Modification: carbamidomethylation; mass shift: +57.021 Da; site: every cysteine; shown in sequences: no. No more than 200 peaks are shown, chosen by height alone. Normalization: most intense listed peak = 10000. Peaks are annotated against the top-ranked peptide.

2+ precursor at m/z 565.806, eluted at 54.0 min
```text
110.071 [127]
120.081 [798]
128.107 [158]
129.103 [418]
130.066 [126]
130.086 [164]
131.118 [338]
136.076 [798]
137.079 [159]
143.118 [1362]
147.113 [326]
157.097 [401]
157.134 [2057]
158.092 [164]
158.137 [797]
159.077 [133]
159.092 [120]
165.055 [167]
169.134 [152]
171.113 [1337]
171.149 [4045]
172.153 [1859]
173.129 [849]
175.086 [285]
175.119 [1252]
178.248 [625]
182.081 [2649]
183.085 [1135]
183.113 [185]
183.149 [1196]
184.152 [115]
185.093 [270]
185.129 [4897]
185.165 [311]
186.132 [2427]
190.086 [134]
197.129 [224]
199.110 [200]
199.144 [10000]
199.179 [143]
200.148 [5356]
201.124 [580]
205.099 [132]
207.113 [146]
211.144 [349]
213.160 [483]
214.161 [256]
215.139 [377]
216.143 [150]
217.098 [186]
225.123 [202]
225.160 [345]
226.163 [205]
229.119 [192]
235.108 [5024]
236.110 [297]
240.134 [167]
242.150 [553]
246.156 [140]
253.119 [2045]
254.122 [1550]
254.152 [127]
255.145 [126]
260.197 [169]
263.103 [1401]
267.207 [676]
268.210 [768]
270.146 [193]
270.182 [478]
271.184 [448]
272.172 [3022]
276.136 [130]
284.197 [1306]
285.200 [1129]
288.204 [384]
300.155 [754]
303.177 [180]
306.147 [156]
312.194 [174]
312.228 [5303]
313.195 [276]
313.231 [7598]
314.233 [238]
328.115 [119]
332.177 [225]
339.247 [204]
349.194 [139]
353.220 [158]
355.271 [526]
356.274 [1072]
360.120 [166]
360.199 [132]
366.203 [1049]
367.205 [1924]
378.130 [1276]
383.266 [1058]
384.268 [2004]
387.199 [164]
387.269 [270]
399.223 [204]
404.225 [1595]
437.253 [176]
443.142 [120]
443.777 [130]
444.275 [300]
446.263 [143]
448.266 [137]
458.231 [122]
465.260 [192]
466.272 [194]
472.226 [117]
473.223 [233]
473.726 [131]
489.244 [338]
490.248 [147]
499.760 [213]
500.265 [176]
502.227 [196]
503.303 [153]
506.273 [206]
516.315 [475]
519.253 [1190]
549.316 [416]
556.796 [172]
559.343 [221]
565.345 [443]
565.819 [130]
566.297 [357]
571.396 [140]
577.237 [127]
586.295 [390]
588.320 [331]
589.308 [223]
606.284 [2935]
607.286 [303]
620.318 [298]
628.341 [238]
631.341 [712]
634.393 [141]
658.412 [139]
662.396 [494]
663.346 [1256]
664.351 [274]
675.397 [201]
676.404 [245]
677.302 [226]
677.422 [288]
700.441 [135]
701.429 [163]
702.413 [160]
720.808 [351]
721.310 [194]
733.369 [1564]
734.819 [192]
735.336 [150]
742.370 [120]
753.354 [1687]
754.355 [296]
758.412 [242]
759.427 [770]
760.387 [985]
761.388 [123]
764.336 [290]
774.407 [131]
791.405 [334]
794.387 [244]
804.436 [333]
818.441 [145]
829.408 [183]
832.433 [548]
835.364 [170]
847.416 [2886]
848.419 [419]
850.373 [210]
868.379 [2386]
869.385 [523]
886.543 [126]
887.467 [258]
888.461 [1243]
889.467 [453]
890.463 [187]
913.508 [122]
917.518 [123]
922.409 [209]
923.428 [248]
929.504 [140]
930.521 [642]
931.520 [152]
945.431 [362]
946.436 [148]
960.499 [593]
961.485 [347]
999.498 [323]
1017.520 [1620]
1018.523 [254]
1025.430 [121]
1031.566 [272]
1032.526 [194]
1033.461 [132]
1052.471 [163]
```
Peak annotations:
175.12,y1
288.20,y2
387.27,y3
516.32,y4
631.34,y5
760.39,y6
847.42,y7
960.50,y8
1017.52,y9
171.11,b2
284.20,b3
158.09,y1-NH3
742.37,y6-H2O
829.41,y7-H2O
353.22,b4-H2O
143.12,a2
556.80,parent-H2O++
761.39,y6 isotope
848.42,y7 isotope
1018.52,y9 isotope
Peptide call: LGLSEDEVIR - fairly high
Mods: none
Monoisotopic mass: 1129.5979 Da
Matched intensity: 11%
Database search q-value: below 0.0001
Residues the ladder does not order: none
Likely also present: DFDFSDGTAR [z=2] - y2 246.16, b2 263.10, b3 378.13, y4 404.23, y5 519.25, y6 606.28, y7 753.35, y8 868.38

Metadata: The origin of the sample is Moorella thermoacetica ATCC 39073. Experimental condition: strain: ATCC 39073. Enzyme used for proteolysis: trypsin. Mass spectrometer Orbitrap Fusion Lumos, fragmentation HCD.